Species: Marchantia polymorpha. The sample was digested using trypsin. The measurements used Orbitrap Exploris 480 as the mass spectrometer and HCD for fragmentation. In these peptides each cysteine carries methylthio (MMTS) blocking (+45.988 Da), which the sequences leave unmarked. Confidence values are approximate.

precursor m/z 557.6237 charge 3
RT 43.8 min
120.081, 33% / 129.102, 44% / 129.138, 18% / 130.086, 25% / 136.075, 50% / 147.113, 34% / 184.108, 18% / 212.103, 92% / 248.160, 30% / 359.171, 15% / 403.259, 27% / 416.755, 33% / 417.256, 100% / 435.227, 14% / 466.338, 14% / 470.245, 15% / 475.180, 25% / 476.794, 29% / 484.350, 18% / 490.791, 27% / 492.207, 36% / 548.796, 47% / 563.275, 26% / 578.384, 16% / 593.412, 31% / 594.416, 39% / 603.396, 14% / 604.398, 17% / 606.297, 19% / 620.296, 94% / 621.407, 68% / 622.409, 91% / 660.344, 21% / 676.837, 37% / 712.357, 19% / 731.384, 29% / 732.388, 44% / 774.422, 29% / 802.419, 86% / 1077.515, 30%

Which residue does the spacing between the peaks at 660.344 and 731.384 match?
The separation is 71.040, consistent with alanine (A) at residue mass 71.037.

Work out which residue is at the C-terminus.
Lysine, K.

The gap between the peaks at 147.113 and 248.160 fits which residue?
A residue mass of 101.048, that of threonine (T), matches the observed gap of 101.047.

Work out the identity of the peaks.
| m/z | ion |
|---|---|
| 147.113 | y1 +K |
| 248.160 | y2 +T |
| 732.388 | y7 |
| 435.227 | y8²⁺ +H |
| 660.344 | b6 |
| 731.384 | b7 +A |
| 802.419 | b8 +A |
| 470.245 | b9²⁺ +H |
| 563.275 | b11²⁺ +AD |
| 620.296 | b12²⁺ +N |
| 676.837 | b13²⁺ +L |
| 712.357 | b14²⁺ +A |
| 129.102 | y1-H2O |
| 130.086 | y1-NH3 |
| 774.422 | a8 |
| 120.081 | imm F |

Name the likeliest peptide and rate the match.
FDRAAVAAHADNLATK 99%

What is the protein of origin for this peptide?
Dihydrolipoyl dehydrogenase (AXG93_369s1030, A0A176VSI1), residues 169 to 184.

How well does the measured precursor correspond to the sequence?
Using the theoretical m/z of 557.6251, one obtains an error of -2.6 ppm.